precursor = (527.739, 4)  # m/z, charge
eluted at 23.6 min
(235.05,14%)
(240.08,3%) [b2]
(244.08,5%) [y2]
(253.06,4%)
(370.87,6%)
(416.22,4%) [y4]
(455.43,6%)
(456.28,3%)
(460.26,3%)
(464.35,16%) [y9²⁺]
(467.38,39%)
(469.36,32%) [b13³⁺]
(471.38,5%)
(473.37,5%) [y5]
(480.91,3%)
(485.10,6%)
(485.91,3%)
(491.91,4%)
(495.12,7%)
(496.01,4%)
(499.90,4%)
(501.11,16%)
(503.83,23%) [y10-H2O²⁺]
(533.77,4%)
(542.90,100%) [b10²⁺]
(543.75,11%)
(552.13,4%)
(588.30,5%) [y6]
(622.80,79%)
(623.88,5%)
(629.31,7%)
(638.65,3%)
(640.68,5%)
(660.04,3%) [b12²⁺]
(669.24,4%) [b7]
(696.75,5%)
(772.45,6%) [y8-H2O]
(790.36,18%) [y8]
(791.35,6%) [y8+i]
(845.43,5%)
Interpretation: (-17.03)-QKSEGGVYHDPHSDDGTAPK
Certainty: secure
Modified residues: cyclisation to pyroglutamate on the N-terminus; Calculated mass: 2106.9243 Da; Explained intensity: 47%; Backbone bonds with an ion: 10 of 19; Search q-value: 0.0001

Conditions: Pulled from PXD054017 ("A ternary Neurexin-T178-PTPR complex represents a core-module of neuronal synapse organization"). Species in the dataset: Mus musculus and Rattus norvegicus. Experimental condition: material: brain membrane fraction; genotype: NRX3 knockout; treatment: affinity purification with anti-NRX3; method: Orbitrap Elite, CID top10. Digestion protease: trypsin. The fragments were produced by CID. Fragment tolerance: 0.5 m/z.